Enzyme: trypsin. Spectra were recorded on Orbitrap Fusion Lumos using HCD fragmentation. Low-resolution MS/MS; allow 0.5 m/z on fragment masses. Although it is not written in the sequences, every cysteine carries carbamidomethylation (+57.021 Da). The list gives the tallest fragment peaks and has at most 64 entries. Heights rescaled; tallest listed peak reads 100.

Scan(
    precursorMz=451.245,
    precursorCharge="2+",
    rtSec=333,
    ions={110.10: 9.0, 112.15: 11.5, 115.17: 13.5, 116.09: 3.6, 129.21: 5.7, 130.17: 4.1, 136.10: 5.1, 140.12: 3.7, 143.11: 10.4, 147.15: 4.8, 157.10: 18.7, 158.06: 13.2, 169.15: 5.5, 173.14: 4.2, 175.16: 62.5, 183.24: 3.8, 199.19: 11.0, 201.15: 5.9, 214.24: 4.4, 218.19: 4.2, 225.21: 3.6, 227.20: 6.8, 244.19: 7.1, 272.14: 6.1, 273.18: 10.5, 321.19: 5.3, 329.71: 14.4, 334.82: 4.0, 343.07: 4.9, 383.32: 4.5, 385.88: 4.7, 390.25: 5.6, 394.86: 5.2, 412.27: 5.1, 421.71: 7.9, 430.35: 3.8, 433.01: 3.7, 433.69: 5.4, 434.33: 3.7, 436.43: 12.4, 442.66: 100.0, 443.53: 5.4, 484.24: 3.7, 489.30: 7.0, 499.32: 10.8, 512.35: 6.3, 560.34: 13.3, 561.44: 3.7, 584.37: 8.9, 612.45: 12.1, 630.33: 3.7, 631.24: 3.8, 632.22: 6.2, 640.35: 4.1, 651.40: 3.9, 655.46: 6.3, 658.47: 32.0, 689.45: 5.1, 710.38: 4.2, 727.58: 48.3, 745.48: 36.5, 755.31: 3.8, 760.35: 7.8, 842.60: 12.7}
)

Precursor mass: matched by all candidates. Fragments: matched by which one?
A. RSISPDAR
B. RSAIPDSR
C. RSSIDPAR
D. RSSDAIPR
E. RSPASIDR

Answer: E, RSPASIDR.

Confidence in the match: almost certain
Peaks accounted for:
- 129.21: a1
- 157.10: y1-H2O
- 175.16: y1
- 227.20: b2-NH3
- 244.19: b2
- 273.18: y2-NH3
- 329.71: y6(2+)
- 412.27: b4
- 442.66: prec-H2O(2+)
- 499.32: b5
- 612.45: b6
- 640.35: y6-H2O
- 658.47: y6
- 710.38: b7-NH3
- 727.58: b7
- 745.48: y7